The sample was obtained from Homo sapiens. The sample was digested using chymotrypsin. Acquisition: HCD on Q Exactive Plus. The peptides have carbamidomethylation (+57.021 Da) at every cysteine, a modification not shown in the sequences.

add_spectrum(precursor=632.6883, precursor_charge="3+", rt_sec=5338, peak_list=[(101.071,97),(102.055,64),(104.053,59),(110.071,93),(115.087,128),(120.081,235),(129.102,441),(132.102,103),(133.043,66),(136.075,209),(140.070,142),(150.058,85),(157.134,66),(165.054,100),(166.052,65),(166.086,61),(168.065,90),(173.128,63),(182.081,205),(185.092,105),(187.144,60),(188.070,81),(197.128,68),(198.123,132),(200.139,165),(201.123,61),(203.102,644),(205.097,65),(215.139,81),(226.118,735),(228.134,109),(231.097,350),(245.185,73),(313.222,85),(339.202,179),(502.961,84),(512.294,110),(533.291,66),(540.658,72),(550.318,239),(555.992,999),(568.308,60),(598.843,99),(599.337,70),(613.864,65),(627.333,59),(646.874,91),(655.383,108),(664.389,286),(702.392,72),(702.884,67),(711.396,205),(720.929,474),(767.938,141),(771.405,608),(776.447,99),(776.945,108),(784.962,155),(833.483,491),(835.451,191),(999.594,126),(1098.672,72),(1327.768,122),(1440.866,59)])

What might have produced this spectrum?
TEPQITQVNQRVKELL (secure, 99%)

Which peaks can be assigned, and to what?
immonium Q (101.071) | immonium E (102.055) | y_1 (132.102) | a_2 (203.102) | b_2 (231.097) | y_2 (245.185) | internal-PQI (339.202) | y_14 3+ (555.992) | internal-PQITQ (568.308) | y_10 2+ (613.864) | y_11-H2O 2+ (655.383) | y_11 2+ (664.389) | y_12 2+ (720.929) | y_13-NH3 2+ (776.447) | y_13-NH3 2+ iso1 (776.945) | y_13 2+ (784.962) | y_14 2+ (833.483) | y_8 (999.594) | y_9 (1098.672) | y_11 (1327.768)